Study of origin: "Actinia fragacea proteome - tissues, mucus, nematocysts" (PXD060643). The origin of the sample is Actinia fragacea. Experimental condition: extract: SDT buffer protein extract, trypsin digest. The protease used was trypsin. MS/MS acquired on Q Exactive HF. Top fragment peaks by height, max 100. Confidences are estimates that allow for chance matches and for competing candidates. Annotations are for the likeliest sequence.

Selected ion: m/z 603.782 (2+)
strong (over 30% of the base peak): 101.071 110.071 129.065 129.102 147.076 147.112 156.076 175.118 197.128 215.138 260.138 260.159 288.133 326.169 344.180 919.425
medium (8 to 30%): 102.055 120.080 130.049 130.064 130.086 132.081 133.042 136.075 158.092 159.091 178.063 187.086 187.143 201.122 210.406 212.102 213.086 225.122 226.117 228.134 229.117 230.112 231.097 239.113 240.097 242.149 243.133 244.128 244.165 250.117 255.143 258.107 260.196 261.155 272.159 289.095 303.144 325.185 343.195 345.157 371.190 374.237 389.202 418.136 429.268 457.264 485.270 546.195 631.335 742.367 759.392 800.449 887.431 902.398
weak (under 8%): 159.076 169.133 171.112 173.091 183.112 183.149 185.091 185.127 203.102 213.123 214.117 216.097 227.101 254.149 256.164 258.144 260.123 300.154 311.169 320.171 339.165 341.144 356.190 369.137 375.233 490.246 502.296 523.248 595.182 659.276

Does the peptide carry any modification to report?
Yes, it carries carbamidomethylation on C3.

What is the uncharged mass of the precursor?
A neutral mass of 1205.549 Da follows from (m/z − 1.00728) × 2.

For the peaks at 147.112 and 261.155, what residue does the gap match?
The two peaks differ by 114.043; this matches asparagine (N), residue mass 114.043.

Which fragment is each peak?
101.071: imm. Q
102.055: imm. E
129.102: y1-H2O
130.086: y1-NH3
133.042: imm. C(cam)
147.112: y1
159.091: imm. W
244.128: y2-NH3
260.138: a2
261.155: y2
288.133: b2
374.237: y3
485.270: y4-NH3
502.296: y4
631.335: y5
742.367: y6-NH3
759.392: y6
902.398: y7-NH3
919.425: y7

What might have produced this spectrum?
- TWC[Carbamidomethyl]QEQINK (prob. 0.99)

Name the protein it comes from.
Tauropine dehydrogenase-like (LOC116298753, A0A6P8I762, Actinia tenebrosa), residues 364 to 372 (not unique: other genes encoding it, 1).

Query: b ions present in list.
b2.